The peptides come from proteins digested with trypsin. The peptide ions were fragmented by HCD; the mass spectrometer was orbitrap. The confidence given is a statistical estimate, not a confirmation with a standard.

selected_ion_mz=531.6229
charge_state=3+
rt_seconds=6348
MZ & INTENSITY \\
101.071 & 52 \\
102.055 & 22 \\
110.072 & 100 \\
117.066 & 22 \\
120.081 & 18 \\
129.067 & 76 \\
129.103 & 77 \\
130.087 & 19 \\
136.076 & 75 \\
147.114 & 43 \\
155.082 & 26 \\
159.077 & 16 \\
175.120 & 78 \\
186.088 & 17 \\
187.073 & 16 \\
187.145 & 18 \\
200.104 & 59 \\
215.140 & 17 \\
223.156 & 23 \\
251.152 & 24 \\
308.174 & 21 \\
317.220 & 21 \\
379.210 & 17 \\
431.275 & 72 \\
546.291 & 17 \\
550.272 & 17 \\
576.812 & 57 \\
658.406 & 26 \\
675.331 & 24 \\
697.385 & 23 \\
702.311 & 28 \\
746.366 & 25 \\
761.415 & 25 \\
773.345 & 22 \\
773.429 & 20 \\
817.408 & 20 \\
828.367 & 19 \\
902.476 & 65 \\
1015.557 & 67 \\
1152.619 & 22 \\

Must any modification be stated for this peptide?
No modification to report.

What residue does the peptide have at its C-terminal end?
R, arginine.

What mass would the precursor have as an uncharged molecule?
With 1.00728 as the proton mass, (m/z − 1.00728) × 3 = 1591.847 Da.

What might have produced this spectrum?
* AGAAGLHIEDQVGAKR | very high, 99%

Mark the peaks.
110.07 imm(H), 175.12 y1, 129.07 b2, 431.28 y4, 1015.56 y9, 902.48 y8, 200.10 b3, 576.81 y10++, 101.07 a2, 658.41 y6, 761.42 y15++, 251.15 internal-LH, 223.16 internal-LH-CO, 697.39 y13++, 102.06 imm(E), 1152.62 y10, 308.17 internal-GLH, 773.43 y7, 379.21 internal-AGLH

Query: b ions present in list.
b2 and b3.

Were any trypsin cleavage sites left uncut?
1, located after K15.